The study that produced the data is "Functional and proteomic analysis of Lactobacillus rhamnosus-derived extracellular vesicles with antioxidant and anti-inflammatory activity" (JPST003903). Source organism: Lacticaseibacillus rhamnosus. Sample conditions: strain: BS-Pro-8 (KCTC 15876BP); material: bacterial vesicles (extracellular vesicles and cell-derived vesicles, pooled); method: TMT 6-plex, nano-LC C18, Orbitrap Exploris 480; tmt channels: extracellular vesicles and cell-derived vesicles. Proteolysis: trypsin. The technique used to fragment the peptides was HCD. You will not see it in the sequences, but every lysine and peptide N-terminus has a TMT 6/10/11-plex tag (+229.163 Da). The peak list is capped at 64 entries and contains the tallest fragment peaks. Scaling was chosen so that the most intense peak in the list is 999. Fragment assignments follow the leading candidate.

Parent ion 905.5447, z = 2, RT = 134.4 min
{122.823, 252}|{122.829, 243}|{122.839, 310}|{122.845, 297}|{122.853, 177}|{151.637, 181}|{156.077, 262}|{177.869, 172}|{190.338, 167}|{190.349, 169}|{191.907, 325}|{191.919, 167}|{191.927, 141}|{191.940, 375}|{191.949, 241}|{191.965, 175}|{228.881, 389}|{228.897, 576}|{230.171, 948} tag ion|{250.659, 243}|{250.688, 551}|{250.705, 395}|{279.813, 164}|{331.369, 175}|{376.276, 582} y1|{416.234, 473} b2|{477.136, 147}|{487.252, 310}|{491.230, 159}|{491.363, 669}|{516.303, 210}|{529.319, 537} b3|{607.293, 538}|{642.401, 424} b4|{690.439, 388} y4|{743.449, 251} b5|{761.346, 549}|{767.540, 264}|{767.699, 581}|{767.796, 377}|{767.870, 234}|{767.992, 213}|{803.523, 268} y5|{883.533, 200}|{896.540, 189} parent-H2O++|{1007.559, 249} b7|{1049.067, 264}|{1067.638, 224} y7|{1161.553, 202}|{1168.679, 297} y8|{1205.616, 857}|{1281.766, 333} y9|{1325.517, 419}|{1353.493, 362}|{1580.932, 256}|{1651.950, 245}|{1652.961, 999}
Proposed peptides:
- GEILTTYLSQVK: 99%
Modified residues: only the fixed ones
Monoisotopic mass: 1809.0653 Da
Mass error: +5.2 ppm
Protein's organism: Lacticaseibacillus rhamnosus
Observed mass: 1809.075 Da